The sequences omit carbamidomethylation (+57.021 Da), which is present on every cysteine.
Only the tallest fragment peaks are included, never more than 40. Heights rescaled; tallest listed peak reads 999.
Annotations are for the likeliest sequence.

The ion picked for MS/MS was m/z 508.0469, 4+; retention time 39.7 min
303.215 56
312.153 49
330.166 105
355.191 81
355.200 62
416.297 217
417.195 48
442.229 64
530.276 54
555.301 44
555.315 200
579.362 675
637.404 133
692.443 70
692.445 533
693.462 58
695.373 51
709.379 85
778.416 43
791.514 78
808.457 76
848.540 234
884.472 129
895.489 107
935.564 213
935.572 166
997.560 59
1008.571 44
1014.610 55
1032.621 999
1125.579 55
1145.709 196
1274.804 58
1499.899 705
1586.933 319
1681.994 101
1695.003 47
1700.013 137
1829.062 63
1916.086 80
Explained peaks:
- y2, 303.215
- y3, 416.297
- y4, 579.362
- y5, 692.445
- y6, 791.514
- y7, 848.540
- y8, 935.564
- y9, 1032.621
- y10, 1145.709
- y11(2+), 637.404
- y13, 1499.899
- y14, 1586.933
- y15, 1700.013
- y16, 1829.062
- y17, 1916.086
- b3, 330.166
- b8, 884.472
- b9, 997.560
- y9-18, 1014.610
- y15-18, 1681.994
- b3-18, 312.153
- internal-PEK, 355.200
- internal-SPEK, 442.229
Suggested sequence: LSELSPEKLPSGVIYIKR (confidence 0.99)
Formula: C93H157N23O27
Monoisotopic mass: 2028.1619 Da
Matched intensity: 80%
Precursor neutral mass: 2028.158 Da

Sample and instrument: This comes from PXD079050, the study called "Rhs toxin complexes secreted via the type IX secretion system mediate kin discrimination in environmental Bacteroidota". Source organism: Chryseobacterium nematophagum. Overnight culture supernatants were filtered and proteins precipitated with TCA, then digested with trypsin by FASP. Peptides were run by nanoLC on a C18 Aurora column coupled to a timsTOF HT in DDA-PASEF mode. The sample: material: culture supernatant (secreted proteins); genotype: wild type; time: overnight culture; extract: TCA precipitation. Proteins were digested with trypsin. The mass spectrometer was timsTOF HT.